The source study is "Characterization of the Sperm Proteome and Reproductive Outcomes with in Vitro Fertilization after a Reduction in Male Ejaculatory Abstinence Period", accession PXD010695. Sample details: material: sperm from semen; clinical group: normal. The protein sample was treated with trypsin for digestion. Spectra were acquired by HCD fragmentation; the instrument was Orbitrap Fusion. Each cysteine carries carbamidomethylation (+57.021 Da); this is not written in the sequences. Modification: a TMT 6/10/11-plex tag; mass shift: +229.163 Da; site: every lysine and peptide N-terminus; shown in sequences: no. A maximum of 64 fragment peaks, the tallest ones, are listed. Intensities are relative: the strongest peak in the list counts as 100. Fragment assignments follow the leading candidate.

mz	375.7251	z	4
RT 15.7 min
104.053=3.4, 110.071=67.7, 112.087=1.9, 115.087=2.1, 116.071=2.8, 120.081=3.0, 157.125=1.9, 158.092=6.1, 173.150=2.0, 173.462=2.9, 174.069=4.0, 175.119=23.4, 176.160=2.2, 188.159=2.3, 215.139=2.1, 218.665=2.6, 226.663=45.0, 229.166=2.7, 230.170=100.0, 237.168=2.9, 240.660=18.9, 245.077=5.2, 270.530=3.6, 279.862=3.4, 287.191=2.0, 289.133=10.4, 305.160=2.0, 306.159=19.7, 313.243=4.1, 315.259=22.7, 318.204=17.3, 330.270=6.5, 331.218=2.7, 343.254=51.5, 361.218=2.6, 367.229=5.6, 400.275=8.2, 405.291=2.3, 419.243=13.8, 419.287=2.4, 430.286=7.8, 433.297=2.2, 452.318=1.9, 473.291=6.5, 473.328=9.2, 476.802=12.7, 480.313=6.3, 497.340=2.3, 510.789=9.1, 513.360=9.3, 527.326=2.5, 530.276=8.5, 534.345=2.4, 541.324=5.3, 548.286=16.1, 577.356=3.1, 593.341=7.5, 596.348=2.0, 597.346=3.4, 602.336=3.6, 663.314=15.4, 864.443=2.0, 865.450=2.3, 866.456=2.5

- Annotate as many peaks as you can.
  {"y(1) +R": 175.119, "y(2) +M": 306.159, "y(3) +I": 419.243, "y(4) +E": 548.286, "y(5) +D": 663.314, "y(6)^2 +K": 510.789, "b(1) +I": 343.254, "b(2) +H": 480.313, "b(2)^2": 240.660, "b(3)^2 +K": 419.287, "b(3)^3": 279.862, "b(4)^2 +D": 476.802, "b(4)^3": 318.204, "b(5)^2 +E": 541.324, "b(5)^3": 361.218, "y(1)-17": 158.092, "y(2)-17": 289.133, "y(4)-18": 530.276, "a(1)": 315.259, "a(2)": 452.318, "DE internal": 245.077, "KD internal": 473.291, "KDE internal": 602.336, "imm. M": 104.053, "imm. H": 110.071, "imm. R-17": 112.087, "intact tag": 230.170}

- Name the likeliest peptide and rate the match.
  IHKDEIMR (near certain)